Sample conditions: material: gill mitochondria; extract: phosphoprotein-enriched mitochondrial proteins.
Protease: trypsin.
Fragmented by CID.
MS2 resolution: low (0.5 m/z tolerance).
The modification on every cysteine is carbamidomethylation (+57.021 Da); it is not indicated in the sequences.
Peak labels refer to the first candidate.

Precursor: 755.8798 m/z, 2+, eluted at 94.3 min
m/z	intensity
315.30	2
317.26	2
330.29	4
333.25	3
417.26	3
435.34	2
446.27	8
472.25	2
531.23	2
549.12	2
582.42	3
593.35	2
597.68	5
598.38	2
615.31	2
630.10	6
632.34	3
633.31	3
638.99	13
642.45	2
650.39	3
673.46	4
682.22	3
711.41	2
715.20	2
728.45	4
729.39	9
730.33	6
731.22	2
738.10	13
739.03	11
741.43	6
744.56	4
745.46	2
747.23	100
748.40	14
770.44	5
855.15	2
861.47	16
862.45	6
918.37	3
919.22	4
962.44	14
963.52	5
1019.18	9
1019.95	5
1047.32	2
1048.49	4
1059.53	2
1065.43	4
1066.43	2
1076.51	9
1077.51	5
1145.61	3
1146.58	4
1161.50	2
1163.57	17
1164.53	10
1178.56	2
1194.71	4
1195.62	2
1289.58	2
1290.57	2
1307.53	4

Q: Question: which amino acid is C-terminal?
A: It is lysine (K).

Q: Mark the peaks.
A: 330.29 [b3-H2O], 333.25 [y3], 417.26 [b4-H2O], 435.34 [b4], 446.27 [y4], 531.23 [b5-H2O], 549.12 [b5], 582.42 [y11^2+], 593.35 [y5], 638.99 [y12^2+], 729.39 [y7-H2O], 861.47 [y8], 862.45 [y8 M+1], 918.37 [b9], 962.44 [y9], 963.52 [y9 M+1], 1048.49 [b10-NH3], 1065.43 [b10], 1066.43 [b10 M+1], 1076.51 [y10], 1077.51 [y10 M+1], 1145.61 [y11-H2O], 1146.58 [y11-NH3], 1161.50 [b11-NH3], 1163.57 [y11], 1164.53 [y11 M+1], 1178.56 [b11], 1289.58 [b12-H2O], 1307.53 [b12]

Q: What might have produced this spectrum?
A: FSISNTNPGFLEGK [0.99]

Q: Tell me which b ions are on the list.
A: b4, b5, b9, b10, b11 and b12.